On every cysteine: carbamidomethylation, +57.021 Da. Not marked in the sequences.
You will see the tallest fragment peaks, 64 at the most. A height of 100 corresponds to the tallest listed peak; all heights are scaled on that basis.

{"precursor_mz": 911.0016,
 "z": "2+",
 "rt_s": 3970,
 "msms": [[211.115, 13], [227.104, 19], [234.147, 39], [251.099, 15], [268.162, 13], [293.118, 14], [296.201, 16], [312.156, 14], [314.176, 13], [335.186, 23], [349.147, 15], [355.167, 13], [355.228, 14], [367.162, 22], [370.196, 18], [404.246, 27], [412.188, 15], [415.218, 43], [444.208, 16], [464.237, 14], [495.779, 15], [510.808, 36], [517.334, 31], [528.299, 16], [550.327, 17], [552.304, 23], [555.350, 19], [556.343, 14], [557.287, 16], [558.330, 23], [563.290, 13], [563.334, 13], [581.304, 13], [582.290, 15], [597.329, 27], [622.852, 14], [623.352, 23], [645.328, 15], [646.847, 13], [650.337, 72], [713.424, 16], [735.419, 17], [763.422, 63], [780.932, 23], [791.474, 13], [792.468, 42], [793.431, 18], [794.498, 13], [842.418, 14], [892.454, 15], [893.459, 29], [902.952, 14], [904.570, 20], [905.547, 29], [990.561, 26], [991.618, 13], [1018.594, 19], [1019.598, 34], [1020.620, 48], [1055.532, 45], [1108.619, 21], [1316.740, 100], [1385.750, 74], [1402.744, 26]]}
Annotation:
y2 +SK: 234.15
y4 +VA: 404.25
y5 +I: 517.33
y10: 1108.62
b4: 415.22
b5 +L: 528.30
b8 +NAE: 842.42
b3-H2O: 268.16
First choice: TLAELNAETTLFIVASK
Confidence: good, 90%
Alternative assignments: none found
Theoretical neutral mass: 1819.9931 Da
Precursor error: -2.5 ppm
Matched intensity: 13%
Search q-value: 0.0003
Precursor neutral mass: 1819.989 Da

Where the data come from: The sample was digested using trypsin. MS used: timsTOF Pro.